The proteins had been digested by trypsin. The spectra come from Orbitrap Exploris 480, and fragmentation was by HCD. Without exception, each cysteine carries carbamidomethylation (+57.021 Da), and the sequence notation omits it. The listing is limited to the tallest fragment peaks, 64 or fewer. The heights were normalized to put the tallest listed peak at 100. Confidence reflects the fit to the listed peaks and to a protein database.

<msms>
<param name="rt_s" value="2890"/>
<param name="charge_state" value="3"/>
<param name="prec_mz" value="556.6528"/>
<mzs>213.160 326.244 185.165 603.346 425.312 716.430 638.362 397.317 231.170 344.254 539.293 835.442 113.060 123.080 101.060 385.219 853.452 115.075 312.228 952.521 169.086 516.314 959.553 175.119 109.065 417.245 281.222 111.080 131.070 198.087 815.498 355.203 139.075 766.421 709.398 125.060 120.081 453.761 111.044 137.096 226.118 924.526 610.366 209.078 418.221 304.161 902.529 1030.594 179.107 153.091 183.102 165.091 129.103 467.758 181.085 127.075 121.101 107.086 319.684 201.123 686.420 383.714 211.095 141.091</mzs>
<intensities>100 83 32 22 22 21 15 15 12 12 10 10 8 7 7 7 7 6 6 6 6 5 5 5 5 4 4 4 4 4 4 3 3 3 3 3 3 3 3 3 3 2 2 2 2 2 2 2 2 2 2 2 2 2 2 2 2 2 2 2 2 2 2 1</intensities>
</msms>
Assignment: RLDPGVAGSVLSVLER - 0.99
Modified residues: none
Precursor error: -0.0 ppm
Matched intensity: 28%
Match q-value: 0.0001
Order taken from the database: R1-D3, P4-G5
Fragment annotation: 175.119 [y1]; 304.161 [y2]; 319.684 [b6++]; 355.203 [b7++]; 383.714 [b8++]; 385.219 [b3]; 417.245 [y3]; 418.221 [b9-H2O++]; 467.758 [b10-H2O++]; 516.314 [y4]; 539.293 [b5]; 603.346 [y5]; 610.366 [a6]; 638.362 [b6]; 709.398 [b7]; 716.430 [y6]; 766.421 [b8]; 815.498 [y7]; 835.442 [b9-H2O]; 853.452 [b9]; 902.529 [y8]; 924.526 [a10]; 952.521 [b10]; 959.553 [y9]; 1030.594 [y10]